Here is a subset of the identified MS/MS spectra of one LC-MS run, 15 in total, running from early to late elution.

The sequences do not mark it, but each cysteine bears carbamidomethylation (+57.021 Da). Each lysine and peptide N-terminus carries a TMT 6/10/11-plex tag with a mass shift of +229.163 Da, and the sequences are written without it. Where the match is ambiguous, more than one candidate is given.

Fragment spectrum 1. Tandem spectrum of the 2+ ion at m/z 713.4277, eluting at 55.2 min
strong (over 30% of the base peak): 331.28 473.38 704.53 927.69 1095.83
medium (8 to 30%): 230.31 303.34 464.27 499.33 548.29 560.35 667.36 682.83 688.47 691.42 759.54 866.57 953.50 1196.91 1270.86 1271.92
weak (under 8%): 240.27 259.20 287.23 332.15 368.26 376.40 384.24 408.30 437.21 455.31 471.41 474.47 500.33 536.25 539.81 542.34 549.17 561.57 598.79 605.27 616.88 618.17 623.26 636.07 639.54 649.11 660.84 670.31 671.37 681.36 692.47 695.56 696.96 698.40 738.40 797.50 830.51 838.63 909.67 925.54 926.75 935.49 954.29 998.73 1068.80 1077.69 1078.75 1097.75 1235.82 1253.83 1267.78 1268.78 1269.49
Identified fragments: 303.34 = a1 | 331.28 = b1 | 376.40 = y1 | 464.27 = y7++ | 471.41 = a3 | 473.38 = y2 | 474.47 = y2 M+1 | 499.33 = b3 | 500.33 = b3 M+1 | 542.34 = y3-H2O | 548.29 = y9++ | 560.35 = y3 | 667.36 = b5 | 671.37 = y4-NH3 | 688.47 = y4 | 704.53 = parent-H2O++ | 738.40 = b6 | 759.54 = y5 | 830.51 = y6 | 866.57 = b7 | 909.67 = y7-H2O | 925.54 = a8 | 927.69 = y7 | 935.49 = b8-H2O | 953.50 = b8 | 998.73 = y8 | 1095.83 = y9
Best match: TPAPAAQSPK
ID confidence: almost certain, 99%
PTMs: only the fixed ones
Taxon: Paratrimastix pyriformis
Stretches of unproven order: none

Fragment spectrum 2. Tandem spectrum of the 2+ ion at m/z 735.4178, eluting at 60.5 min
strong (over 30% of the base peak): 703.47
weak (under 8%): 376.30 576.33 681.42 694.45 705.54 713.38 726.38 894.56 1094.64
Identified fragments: 376.30 = y1 | 705.54 = y4 | 726.38 = parent-H2O++ | 894.56 = b6 | 1094.64 = b8
Best match: TSTM(+15.99)VETVK
ID confidence: highly likely, 90%
PTMs: oxidation on M4
Taxon: Paratrimastix pyriformis
Stretches of unproven order: T1-V5, T7-V8

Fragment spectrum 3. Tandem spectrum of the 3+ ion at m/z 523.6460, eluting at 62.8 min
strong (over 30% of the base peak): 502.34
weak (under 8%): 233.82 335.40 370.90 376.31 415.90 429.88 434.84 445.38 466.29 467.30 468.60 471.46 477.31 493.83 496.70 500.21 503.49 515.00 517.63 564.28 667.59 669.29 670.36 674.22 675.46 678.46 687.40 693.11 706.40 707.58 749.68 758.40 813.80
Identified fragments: none
Best match: RVPLYM(+15.99)STK
ID confidence: highly likely, 90%
PTMs: oxidation on M6
Taxon: Paratrimastix pyriformis
Stretches of unproven order: R1-K9

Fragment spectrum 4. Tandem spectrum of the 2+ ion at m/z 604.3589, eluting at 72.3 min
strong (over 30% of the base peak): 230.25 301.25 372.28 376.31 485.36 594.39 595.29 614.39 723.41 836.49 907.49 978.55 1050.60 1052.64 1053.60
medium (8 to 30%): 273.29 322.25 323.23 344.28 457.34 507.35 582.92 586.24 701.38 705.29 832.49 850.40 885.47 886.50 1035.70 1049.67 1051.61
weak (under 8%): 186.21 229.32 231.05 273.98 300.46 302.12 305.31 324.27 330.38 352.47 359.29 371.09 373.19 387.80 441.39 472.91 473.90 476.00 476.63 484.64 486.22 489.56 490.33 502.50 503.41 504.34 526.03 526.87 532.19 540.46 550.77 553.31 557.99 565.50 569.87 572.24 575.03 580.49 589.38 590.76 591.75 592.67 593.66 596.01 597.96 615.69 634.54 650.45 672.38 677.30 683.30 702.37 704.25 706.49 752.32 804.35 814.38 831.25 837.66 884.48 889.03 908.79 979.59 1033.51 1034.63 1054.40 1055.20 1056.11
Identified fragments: 273.29 = a1 | 301.25 = b1 | 344.28 = a2 | 359.29 = y1-NH3 | 372.28 = b2 | 373.19 = b2 M+1 | 376.31 = y1 | 457.34 = a3 | 485.36 = b3 | 486.22 = b3 M+1 | 490.33 = y2-NH3 | 507.35 = y2 | 594.39 = y3 | 614.39 = b4 | 701.38 = b5 | 702.37 = b5 M+1 | 723.41 = y4 | 814.38 = b6-H2O | 832.49 = b6 | 836.49 = y5 | 837.66 = y5 M+1 | 907.49 = y6
Best match: AAIESMK
ID confidence: almost certain, 99%
PTMs: only the fixed ones
Taxon: Paratrimastix pyriformis
Stretches of unproven order: none

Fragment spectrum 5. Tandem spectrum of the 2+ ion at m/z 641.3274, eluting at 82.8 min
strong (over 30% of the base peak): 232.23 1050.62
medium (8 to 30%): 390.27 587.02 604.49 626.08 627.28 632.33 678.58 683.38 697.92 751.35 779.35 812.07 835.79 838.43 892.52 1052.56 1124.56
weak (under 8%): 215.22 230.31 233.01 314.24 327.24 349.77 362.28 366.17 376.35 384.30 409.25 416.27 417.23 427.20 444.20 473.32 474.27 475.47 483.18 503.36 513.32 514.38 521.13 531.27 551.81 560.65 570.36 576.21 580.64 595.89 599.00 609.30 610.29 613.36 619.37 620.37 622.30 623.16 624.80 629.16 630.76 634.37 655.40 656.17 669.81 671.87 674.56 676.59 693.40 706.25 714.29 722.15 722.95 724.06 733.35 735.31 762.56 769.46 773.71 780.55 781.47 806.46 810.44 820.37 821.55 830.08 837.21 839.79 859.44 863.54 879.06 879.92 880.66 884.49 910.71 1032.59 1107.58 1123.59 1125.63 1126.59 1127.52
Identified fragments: 215.22 = y2-NH3 | 232.23 = y2 | 362.28 = a1 | 390.27 = b1 | 427.20 = y4-NH3 | 444.20 = y4 | 475.47 = a2 | 503.36 = b2 | 513.32 = y5-H2O | 531.27 = y5 | 604.49 = b3 | 632.33 = parent-H2O++ | 678.58 = y6 | 751.35 = b4 | 779.35 = y7 | 838.43 = b5 | 892.52 = y8 | 1050.62 = b7 | 1107.58 = b8
Best match: CLTFSPDGR
ID confidence: almost certain, 99%
PTMs: only the fixed ones
Taxon: Paratrimastix pyriformis
Stretches of unproven order: P6-D7

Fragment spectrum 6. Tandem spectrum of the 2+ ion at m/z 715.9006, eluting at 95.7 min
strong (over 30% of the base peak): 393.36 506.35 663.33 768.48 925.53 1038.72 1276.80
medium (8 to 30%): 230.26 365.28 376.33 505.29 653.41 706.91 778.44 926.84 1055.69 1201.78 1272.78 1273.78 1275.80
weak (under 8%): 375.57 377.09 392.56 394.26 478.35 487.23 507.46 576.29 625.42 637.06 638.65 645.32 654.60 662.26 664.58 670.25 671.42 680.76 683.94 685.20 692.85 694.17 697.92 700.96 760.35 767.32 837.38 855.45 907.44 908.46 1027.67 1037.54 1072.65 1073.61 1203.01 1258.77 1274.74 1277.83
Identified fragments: 365.28 = a1 | 376.33 = y1 | 393.36 = b1 | 394.26 = b1 M+1 | 478.35 = a2 | 505.29 = y2 | 506.35 = b2 | 507.46 = b2 M+1 | 576.29 = y3 | 625.42 = a3 | 645.32 = y4-H2O | 653.41 = b3 | 654.60 = b3 M+1 | 663.33 = y4 | 706.91 = parent-H2O++ | 768.48 = b4 | 778.44 = y5 | 855.45 = b5 | 925.53 = y6 | 1027.67 = a7 | 1037.54 = b7-H2O | 1038.72 = y7 | 1055.69 = b7
Best match: YIFDSAEK
ID confidence: almost certain, 99%
PTMs: only the fixed ones
Taxon: Paratrimastix pyriformis
Stretches of unproven order: none

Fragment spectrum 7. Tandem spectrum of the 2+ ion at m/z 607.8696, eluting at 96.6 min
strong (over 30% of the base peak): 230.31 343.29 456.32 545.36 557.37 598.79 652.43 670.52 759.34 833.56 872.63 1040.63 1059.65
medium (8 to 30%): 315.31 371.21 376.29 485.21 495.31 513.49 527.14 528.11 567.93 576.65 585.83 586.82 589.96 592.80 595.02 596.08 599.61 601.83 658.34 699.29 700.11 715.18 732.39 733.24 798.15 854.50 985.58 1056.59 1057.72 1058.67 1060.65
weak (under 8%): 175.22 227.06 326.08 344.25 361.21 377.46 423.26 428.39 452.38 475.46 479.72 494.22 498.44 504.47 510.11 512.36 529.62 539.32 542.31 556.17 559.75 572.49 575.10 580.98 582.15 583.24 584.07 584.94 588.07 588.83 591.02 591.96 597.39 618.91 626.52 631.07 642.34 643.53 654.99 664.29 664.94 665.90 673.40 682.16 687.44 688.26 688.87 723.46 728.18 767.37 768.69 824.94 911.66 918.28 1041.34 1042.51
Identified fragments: 175.22 = y1 | 315.31 = a1 | 343.29 = b1 | 361.21 = y3 | 371.21 = y7-H2O++ | 428.39 = a2 | 456.32 = b2 | 539.32 = b3-H2O | 545.36 = y5 | 557.37 = b3 | 598.79 = parent-H2O++ | 652.43 = b4-H2O | 658.34 = y6 | 670.52 = b4 | 759.34 = y7 | 854.50 = b6 or y8-H2O | 872.63 = y8 | 911.66 = b7 | 1040.63 = b8
Best match: LLTLPSGER
ID confidence: almost certain, 99%
PTMs: only the fixed ones
Taxon: Paratrimastix pyriformis
Stretches of unproven order: P5-S6

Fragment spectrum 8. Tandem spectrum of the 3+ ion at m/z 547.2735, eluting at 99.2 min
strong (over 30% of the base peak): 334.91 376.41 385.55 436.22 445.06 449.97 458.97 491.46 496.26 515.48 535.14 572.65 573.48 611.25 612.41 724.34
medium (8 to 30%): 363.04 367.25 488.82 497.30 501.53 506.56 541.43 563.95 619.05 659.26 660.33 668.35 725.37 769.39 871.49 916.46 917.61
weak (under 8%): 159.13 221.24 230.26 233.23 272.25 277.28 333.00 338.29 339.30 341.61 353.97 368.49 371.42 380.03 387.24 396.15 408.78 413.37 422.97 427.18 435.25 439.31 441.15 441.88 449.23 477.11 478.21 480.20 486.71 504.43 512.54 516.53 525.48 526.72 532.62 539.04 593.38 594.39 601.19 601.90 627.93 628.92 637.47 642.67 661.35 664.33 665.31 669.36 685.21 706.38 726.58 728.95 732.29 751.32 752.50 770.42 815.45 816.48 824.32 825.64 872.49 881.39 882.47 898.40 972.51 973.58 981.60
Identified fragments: 159.13 = W immonium | 334.91 = b3++ | 363.04 = y6++ | 367.25 = b1 | 436.22 = y7++ | 439.31 = y3 | 449.97 = b5-H2O++ | 458.97 = b5++ | 486.71 = y8++ | 496.26 = y4 | 497.30 = y4 M+1 | 506.56 = b6-H2O++ | 515.48 = b6++ | 541.43 = parent-H2O+++ | 563.95 = b7-H2O++ | 572.65 = b7++ | 611.25 = y5 | 612.41 = y5 M+1 | 668.35 = b3 | 669.36 = b3 M+1 | 724.34 = y6 | 725.37 = y6 M+1 | 769.39 = b4 | 770.42 = b4 M+1 | 871.49 = y7 | 872.49 = y7 M+1 | 916.46 = b5 | 917.61 = b5 M+1 | 972.51 = y8 | 973.58 = y8 M+1
Best match: HWDTFLDGTYR
ID confidence: almost certain, 99%
PTMs: only the fixed ones
Taxon: Paratrimastix pyriformis
Stretches of unproven order: W2-D3, T9-R11

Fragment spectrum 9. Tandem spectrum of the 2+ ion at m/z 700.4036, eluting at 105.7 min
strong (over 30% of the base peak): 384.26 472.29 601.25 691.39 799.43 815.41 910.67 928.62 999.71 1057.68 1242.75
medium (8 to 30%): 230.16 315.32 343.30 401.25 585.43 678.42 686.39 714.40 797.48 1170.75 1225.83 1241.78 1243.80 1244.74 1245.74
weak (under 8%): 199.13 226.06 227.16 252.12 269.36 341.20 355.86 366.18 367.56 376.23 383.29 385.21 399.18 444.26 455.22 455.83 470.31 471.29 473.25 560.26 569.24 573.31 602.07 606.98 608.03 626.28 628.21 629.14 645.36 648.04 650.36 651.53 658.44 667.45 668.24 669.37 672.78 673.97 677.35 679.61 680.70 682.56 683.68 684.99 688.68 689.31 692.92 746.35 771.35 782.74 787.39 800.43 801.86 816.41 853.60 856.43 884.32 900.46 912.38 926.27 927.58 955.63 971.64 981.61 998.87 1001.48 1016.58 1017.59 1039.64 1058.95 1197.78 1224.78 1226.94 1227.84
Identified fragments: 315.32 = a1 | 343.30 = b1 | 384.26 = y3-NH3 | 385.21 = y3-NH3 M+1 | 401.25 = y3 | 444.26 = a2 | 472.29 = y4 or b2 | 573.31 = a3 | 585.43 = y5 | 601.25 = b3 | 602.07 = b3 M+1 | 669.37 = y6-NH3 | 686.39 = y6 | 691.39 = parent-H2O++ | 714.40 = b4 | 797.48 = b5-H2O | 799.43 = y7 | 800.43 = y7 M+1 | 815.41 = b5 | 816.41 = b5 M+1 | 910.67 = b6-H2O | 928.62 = y8 or b6 | 971.64 = a7 | 981.61 = b7-H2O | 999.71 = b7 | 1039.64 = y9-H2O | 1057.68 = y9 | 1225.83 = b9 | 1226.94 = b9 M+1
Best match: LEELTLAPER
ID confidence: almost certain, 99%
PTMs: only the fixed ones
Stretches of unproven order: L6-A7, P8-E9

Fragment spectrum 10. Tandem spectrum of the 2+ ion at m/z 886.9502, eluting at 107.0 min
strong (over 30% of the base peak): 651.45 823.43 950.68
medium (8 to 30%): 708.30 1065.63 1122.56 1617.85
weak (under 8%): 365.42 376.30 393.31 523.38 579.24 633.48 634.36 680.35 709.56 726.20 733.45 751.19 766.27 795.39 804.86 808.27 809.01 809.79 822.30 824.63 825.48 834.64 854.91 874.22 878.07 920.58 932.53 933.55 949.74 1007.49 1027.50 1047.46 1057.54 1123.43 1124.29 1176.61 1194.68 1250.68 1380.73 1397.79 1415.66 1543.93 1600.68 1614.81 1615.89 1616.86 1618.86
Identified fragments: 365.42 = a1 | 376.30 = y1 | 393.31 = b1 | 523.38 = y2 | 579.24 = b2 | 633.48 = y3-H2O | 634.36 = y3-NH3 | 651.45 = y3 | 708.30 = b3 | 823.43 = b4 | 824.63 = b4 M+1 | 878.07 = parent-H2O++ | 932.53 = y6-H2O | 950.68 = y6 | 1007.49 = b6 | 1065.63 = y7 | 1122.56 = b7 | 1123.43 = b7 M+1 | 1176.61 = y8-H2O | 1194.68 = y8 | 1250.68 = b8 | 1397.79 = b9
Best match: YWEDPSDQFK
ID confidence: almost certain, 99%
PTMs: only the fixed ones
Taxon: Paratrimastix pyriformis
Stretches of unproven order: P5-S6

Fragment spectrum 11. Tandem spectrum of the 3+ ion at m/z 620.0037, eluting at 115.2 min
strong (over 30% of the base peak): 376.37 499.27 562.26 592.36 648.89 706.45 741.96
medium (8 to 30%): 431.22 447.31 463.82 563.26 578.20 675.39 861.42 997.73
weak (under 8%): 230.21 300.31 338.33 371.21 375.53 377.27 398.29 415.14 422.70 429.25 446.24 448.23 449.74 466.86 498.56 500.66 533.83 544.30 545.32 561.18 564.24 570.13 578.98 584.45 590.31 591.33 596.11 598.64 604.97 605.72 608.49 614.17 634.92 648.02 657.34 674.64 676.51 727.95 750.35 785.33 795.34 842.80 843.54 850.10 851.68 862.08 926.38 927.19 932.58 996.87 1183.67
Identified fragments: 338.33 = y4++ | 376.37 = y1 | 377.27 = y1 M+1 | 398.29 = b5++ | 431.22 = y5++ | 447.31 = y2 | 448.23 = y2 M+1 | 463.82 = b6++ | 466.86 = y6++ | 499.27 = b7++ | 544.30 = y3-H2O | 545.32 = y3-H2O M+1 | 562.26 = y3 | 563.26 = y3 M+1 | 592.36 = b8++ | 648.89 = b9++ | 657.34 = y4-H2O | 675.39 = y4 | 676.51 = y4 M+1 | 706.45 = b10++ | 741.96 = b11++ | 795.34 = b5 | 861.42 = y5 | 926.38 = b6 | 927.19 = b6 M+1 | 1183.67 = b8
Best match: HIDEAMAWLDAK
ID confidence: almost certain, 99%
PTMs: only the fixed ones
Taxon: Paratrimastix pyriformis
Stretches of unproven order: H1-A5

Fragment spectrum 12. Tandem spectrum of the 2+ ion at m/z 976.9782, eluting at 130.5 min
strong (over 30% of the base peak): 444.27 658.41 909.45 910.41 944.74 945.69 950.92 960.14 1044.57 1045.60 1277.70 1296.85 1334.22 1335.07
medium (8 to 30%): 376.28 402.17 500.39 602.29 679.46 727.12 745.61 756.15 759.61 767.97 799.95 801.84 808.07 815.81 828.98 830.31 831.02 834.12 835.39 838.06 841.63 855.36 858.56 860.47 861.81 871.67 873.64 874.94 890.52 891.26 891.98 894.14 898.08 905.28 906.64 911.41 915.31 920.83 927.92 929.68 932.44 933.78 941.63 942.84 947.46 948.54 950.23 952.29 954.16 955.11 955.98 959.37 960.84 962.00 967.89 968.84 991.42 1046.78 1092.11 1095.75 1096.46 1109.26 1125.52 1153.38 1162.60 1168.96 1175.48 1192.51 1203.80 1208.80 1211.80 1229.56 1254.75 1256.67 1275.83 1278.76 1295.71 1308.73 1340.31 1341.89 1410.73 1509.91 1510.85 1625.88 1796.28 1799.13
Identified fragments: 658.41 = b4 | 858.56 = b6 | 909.45 = y7 | 929.68 = b7 | 967.89 = parent-H2O++ | 1044.57 = b8 | 1045.60 = b8 M+1 | 1295.71 = y11 | 1410.73 = y12
Best match: AELDSLADFPTEMER
ID confidence: highly likely, 90%
PTMs: only the fixed ones
Taxon: Paratrimastix pyriformis
Stretches of unproven order: A1-L3, S5-L6, F9-R15

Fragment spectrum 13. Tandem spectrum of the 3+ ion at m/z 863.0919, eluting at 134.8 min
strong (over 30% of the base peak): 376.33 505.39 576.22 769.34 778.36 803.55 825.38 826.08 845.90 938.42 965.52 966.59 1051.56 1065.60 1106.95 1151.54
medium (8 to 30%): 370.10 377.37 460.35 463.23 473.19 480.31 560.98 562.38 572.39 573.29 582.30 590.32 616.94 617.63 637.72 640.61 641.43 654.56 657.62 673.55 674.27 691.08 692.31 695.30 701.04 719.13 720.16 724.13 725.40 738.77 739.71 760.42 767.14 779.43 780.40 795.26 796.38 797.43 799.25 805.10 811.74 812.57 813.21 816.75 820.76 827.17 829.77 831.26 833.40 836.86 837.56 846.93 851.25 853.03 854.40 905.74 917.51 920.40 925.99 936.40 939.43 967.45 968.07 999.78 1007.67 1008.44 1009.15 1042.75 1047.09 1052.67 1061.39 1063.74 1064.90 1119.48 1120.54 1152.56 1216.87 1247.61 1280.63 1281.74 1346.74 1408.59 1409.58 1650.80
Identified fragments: 376.33 = y1 | 377.37 = y1 M+1 | 505.39 = y2 | 576.22 = y3 | 654.56 = y9++ | 719.13 = y10++ | 769.34 = b11++ | 778.36 = y5 | 779.43 = y5 M+1 | 795.26 = b5 | 825.38 = b12++ | 905.74 = b13++ | 920.40 = y6-H2O | 938.42 = y6 | 939.43 = y6 M+1 | 965.52 = b7 | 966.59 = b7 M+1 | 1051.56 = y7 | 1052.67 = y7 M+1 | 1106.95 = b17++ | 1151.54 = b8 | 1152.56 = b8 M+1 | 1280.63 = b9 | 1281.74 = b9 M+1 | 1408.59 = b10 | 1409.58 = b10 M+1
Best match: YMAEAAVWEQQLCSDAEK
ID confidence: almost certain, 99%
PTMs: only the fixed ones
Taxon: Paratrimastix pyriformis
Stretches of unproven order: Y1-A5, A6-V7, S14-D15

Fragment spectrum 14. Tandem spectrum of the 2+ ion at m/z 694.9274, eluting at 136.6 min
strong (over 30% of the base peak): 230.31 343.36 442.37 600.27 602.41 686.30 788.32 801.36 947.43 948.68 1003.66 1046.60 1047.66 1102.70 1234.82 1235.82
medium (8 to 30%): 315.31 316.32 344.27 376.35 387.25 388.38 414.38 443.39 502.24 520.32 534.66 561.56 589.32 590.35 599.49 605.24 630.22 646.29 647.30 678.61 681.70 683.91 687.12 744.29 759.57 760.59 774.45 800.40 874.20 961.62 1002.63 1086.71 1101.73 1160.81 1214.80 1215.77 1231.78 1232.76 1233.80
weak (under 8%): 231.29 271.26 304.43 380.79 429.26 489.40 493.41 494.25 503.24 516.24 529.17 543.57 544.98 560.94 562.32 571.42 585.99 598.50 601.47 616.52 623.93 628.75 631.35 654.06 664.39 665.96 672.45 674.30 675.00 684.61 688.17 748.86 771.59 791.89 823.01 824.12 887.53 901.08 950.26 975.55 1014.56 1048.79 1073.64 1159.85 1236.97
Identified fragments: 271.26 = y2-NH3 | 315.31 = a1 | 343.36 = b1 | 387.25 = y3 | 414.38 = a2 | 442.37 = b2 | 443.39 = b2 M+1 | 516.24 = y4 | 571.42 = b3-H2O | 589.32 = b3 | 630.22 = y5 | 631.35 = y5 M+1 | 646.29 = b4 | 686.30 = parent-H2O++ | 759.57 = b5 | 800.40 = y7 | 947.43 = y8 | 1002.63 = b7 | 1046.60 = y9 | 1073.64 = a8 | 1101.73 = b8 | 1214.80 = b9
Best match: LVFGLNEVLR
ID confidence: almost certain, 99%
PTMs: only the fixed ones
Taxon: Paratrimastix pyriformis
Stretches of unproven order: none

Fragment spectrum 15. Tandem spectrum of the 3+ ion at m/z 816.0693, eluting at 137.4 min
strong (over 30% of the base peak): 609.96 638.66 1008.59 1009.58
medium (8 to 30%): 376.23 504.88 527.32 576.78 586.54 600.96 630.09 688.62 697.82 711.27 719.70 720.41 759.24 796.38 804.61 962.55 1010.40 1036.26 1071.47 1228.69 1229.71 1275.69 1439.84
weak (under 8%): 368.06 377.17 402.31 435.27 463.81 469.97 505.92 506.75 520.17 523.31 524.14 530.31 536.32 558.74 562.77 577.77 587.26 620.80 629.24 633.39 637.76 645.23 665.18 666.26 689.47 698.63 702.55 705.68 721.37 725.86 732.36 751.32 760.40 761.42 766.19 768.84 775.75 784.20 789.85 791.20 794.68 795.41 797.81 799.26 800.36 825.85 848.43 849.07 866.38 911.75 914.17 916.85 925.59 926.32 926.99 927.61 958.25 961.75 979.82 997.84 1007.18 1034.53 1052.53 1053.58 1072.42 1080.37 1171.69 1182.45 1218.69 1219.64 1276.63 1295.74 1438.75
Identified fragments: 402.31 = b2 | 435.27 = y3 | 504.88 = y8++ | 530.31 = b3 | 586.54 = y9++ | 600.96 = b10-H2O++ | 609.96 = b10++ | 638.66 = b11++ | 645.23 = b4 | 688.62 = y11++ | 719.70 = b12++ | 759.24 = b6 | 796.38 = y6 | 1008.59 = y8 | 1009.58 = y8 M+1 | 1071.47 = b9 | 1072.42 = b9 M+1 | 1171.69 = y9 | 1218.69 = b10 | 1219.64 = b10 M+1 | 1228.69 = y10 | 1229.71 = y10 M+1 | 1275.69 = b11 | 1276.63 = b11 M+1 | 1438.75 = b12 | 1439.84 = b12 M+1
Best match: TAQDGGPTNFGYPDPTYFLR
ID confidence: almost certain, 99%
PTMs: only the fixed ones
Taxon: Paratrimastix pyriformis
Stretches of unproven order: T1-A2, P7-N9, P13-D14, P15-Y17, F18-R20

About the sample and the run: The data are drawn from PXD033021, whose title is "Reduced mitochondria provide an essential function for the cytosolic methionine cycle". Organism(s): Paratrimastix pyriformis. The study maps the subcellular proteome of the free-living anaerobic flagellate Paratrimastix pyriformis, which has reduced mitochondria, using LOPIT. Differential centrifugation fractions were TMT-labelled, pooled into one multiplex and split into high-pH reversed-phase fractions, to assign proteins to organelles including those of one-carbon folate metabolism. Recorded for this sample: material: cells; tmt channels: differential centrifugation subcellular fractions (LOPIT). Proteolytic enzyme: trypsin. Peptides were fragmented with CID and the spectra were recorded on Orbitrap Fusion. Fragment tolerance: 0.5 m/z.